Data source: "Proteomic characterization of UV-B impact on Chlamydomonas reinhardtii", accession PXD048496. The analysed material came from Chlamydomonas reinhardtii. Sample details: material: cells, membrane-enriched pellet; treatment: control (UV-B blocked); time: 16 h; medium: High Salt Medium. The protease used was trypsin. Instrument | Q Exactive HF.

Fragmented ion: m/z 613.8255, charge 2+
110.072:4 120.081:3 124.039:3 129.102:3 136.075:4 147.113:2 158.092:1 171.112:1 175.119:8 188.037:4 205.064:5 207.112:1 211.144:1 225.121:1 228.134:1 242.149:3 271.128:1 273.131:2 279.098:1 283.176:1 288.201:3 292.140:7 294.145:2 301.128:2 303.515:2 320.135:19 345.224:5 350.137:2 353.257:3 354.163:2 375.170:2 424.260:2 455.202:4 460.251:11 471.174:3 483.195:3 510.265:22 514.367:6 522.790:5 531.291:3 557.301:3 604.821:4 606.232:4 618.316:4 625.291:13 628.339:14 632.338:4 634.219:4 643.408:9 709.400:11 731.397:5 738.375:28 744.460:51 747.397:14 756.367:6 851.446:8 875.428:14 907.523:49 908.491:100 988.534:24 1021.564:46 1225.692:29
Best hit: (-17.03)-QAHYTEILLR
Reliability: good
Also possible: -
Molecular formula: C56H87N15O16
Share of listed intensity explained: 29%
Protein: Haloacid dehalogenase (CHLRE_06g278117v5, A0A2K3DNW2)
Organism: Chlamydomonas reinhardtii
Stretches of unproven order: Q1-A2
Fragment assignments:
110.072,imm H
136.075,imm Y
158.092,y1-NH3
175.119,y1
288.201,y2
292.140,a3
320.135,b3
455.202,a4
483.195,b4
514.367,y4
522.790,y8^2+
604.821,precursor-H2O^2+
643.408,y5
744.460,y6
907.523,y7